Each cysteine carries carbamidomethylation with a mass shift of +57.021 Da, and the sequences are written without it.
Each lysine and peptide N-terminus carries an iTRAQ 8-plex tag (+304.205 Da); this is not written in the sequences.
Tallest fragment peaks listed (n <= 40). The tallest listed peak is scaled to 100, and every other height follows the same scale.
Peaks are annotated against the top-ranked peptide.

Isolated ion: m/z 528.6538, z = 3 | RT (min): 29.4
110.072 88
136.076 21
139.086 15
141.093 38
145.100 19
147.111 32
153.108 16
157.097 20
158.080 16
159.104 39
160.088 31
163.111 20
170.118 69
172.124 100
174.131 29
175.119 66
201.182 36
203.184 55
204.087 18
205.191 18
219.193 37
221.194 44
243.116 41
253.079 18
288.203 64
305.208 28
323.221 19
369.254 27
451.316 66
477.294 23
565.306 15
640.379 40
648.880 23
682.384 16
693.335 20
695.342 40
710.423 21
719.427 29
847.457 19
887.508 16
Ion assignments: y(1)+ at 175.12, y(2)+ at 288.20, b(6)-NH3++ at 640.38, b(1)++ at 369.25, b(3)++ at 477.29, b(6)++ at 648.88, y(7)+ at 847.46
Proposed sequence: KSEITELR
P(correct): 0.95
Not ruled out: none found
Formula: C55[13C]14H122N18[15N]2O21
Protein's organism: Homo sapiens
Cleavage: one end was not made by the enzyme

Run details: The biological source of the sample is Penaeus vannamei. Conditions of this sample: material: hepatopancreas; treatment: white spot syndrome virus infection; time: 12 h post infection. Cleaved with trypsin. Note that the instrument was Q Exactive HF.